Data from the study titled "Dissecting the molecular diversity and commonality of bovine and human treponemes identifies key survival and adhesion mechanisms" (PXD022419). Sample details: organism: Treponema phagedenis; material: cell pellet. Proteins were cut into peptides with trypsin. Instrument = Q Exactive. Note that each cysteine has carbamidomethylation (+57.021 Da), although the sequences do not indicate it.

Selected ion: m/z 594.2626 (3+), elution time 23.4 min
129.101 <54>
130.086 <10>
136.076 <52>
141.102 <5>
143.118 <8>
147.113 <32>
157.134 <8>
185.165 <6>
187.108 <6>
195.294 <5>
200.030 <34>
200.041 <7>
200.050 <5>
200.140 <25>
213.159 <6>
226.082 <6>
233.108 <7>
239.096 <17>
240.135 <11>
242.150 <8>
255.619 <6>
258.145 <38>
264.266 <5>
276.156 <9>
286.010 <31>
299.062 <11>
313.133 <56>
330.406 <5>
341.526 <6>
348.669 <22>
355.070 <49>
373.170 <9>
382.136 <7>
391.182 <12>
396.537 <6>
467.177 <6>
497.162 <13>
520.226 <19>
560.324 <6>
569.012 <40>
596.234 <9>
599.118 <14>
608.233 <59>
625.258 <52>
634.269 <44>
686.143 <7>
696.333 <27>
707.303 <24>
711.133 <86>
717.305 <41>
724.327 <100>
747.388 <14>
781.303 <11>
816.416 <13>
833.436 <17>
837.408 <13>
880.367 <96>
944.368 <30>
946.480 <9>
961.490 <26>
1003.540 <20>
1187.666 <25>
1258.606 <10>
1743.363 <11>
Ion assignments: {"y1 +K": 147.113, "y2 +E": 276.156, "y3 +D": 391.182, "y4 +E": 520.226, "y5 +N": 634.269, "y6 +M(+15.99)": 781.303, "y7 +Y": 944.368, "b3 +KDE": 373.170, "b4++ +H": 255.619, "b5 +D": 625.258, "b5++": 313.133, "b6 +V": 724.327, "b7 +I": 837.408, "y1-H2O": 129.101, "y1-NH3": 130.086, "y2-H2O": 258.145, "y6-CH4SO": 717.305, "y7-CH4SO": 880.367, "b5-NH3": 608.233, "b6-NH3": 707.303, "a6": 696.333, "VI-CO internal": 185.165, "VI internal": 213.159, "DEH internal": 382.136, "DEHD internal": 497.162, "imm. Y": 136.076}
Call: KDEHDVIYM(+15.99)NEDEK
Certainty: 0.99
Modified residues: oxidation on M9; Monoisotopic mass: 1779.7621 Da; Explained intensity: 58%; Bonds covered: 11 of 13; Source protein: Protein translocase subunit SecA (secA, A0AAE6M922); Precursor neutral mass: 1779.766 Da